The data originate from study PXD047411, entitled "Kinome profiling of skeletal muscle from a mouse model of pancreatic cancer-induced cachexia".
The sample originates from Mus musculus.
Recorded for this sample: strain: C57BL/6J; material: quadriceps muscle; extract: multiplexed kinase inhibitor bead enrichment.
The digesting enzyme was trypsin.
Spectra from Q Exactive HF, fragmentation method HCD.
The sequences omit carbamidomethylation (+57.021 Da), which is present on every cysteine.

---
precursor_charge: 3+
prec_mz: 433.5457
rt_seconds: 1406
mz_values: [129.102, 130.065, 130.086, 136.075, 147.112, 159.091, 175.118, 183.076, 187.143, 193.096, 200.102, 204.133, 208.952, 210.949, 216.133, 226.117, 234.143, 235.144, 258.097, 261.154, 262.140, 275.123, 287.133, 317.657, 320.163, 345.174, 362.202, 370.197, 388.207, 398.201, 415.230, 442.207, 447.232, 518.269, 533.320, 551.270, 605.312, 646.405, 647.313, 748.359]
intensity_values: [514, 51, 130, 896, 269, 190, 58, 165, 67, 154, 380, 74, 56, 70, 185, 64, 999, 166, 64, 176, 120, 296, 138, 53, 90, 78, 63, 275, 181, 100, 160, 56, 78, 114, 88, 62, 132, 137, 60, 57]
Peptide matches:
* HHLYTEAWNK - firm
Modifications: none | Chemical formula: C60H83N17O16 | Intensity explained: 47% | Bonds covered: 8 of 9 | Protein match: Nebulin (Neb, A0A571BF58) | Position in protein: 2715-2724 | Taxon: Mus musculus | Termini: one end was not made by the enzyme | Order not shown by the fragments: none
Assigned peaks: y1 147.112, y2 261.154, y3 447.232, y4 518.269, y5 647.313, y6 748.359, b2 275.123, b3 388.207, b4 551.270, y1-H2O 129.102, y1-NH3 130.086, b3-H2O 370.197, b5-H2O++ 317.657, imm. Y 136.075, imm. W 159.091